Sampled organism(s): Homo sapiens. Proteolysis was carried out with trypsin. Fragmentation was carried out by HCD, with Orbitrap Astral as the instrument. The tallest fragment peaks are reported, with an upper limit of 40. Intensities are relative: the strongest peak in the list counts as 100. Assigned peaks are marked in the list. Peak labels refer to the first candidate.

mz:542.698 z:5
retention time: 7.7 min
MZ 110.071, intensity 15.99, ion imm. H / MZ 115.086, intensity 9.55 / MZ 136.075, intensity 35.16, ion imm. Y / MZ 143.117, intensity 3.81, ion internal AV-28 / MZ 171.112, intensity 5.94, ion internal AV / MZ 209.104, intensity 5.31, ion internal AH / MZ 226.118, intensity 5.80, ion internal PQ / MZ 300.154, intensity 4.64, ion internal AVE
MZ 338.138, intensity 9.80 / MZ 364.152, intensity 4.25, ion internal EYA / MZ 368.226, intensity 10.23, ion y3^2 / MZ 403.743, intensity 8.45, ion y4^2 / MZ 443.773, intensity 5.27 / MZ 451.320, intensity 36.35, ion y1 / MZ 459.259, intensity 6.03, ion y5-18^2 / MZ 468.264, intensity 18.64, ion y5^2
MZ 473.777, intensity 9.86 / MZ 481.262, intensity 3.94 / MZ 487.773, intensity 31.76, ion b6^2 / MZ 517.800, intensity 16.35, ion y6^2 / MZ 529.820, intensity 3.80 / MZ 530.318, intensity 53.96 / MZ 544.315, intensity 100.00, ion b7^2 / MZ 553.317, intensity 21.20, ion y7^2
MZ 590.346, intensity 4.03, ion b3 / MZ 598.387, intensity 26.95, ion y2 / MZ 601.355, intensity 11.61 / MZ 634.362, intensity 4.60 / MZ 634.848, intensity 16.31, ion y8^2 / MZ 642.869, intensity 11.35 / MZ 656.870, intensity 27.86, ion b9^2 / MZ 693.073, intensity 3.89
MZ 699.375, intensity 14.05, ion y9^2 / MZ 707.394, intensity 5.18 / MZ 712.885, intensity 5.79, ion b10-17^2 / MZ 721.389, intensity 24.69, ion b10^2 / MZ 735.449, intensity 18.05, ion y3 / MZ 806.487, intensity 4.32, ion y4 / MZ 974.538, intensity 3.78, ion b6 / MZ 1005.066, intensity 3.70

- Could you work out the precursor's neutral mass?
  Evaluating 5 × (m/z − 1.00728) gives 2708.454 Da.

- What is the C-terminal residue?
  Lysine (K)

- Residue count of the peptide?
  Residue count: 18.

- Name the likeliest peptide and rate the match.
  (tmtpro)-AVDRPMLPQEYAVEAHFK(tmtpro) - 0.99

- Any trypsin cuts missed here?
  None were missed.

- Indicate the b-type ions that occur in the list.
  b3, b6, b7, b9 and b10.